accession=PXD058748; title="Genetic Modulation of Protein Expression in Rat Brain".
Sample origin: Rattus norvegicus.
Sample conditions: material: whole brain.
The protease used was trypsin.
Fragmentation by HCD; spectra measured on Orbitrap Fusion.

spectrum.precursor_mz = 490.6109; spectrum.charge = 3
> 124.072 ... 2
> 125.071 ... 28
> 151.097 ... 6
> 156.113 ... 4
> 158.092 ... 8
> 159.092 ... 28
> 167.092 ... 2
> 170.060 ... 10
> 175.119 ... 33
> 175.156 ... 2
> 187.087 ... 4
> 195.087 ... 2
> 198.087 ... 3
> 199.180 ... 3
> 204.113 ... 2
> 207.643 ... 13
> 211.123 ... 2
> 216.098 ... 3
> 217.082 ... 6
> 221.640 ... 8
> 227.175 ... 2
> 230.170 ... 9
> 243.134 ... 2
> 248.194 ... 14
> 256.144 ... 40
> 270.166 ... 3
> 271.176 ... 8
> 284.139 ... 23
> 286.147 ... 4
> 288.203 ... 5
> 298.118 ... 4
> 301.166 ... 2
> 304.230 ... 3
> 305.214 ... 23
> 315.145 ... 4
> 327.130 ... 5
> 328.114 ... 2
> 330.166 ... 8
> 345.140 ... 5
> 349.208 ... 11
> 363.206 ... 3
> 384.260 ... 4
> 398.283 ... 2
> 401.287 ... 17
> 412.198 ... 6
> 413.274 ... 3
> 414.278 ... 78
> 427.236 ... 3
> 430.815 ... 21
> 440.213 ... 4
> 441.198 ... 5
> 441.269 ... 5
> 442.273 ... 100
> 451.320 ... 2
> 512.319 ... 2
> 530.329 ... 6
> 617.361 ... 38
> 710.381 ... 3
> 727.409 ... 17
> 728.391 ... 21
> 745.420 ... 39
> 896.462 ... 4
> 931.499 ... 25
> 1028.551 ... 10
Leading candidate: (tmtpro)-HPWQSELLR
Confidence: very high, 99%
Mods: a TMTpro tag on the N-terminus
Calculated mass: 1468.8111 Da
Share of listed intensity explained: 77%
Observed mass: 1468.811 Da
Order not fixed by the main ion series: none
Fragment ions:
y1+	175.119
y2+	288.203
y3+	401.287
y4+	530.329
y5+	617.361
y6+	745.420
y7+	931.499
y8+	1028.551
b1+	442.273
b1++	221.640
b2++	270.166
b3++	363.206
b4++	427.236
y1-NH3+	158.092
y2-NH3+	271.176
y3-NH3+	384.260
y4-H2O+	512.319
y6-H2O+	727.409
y6-NH3+	728.391
a1+	414.278
int. QS-H2O	198.087
int. LL-CO	199.180
int. QS	216.098
int. SE	217.082
int. LL	227.175
int. EL	243.134
int. PW-CO	256.144
int. PW	284.139
int. WQ	315.145
int. QSE-H2O	327.130
int. SEL	330.166
int. QSE	345.140
int. PWQ	412.198
imm(W)	159.092
cleaved tag	305.214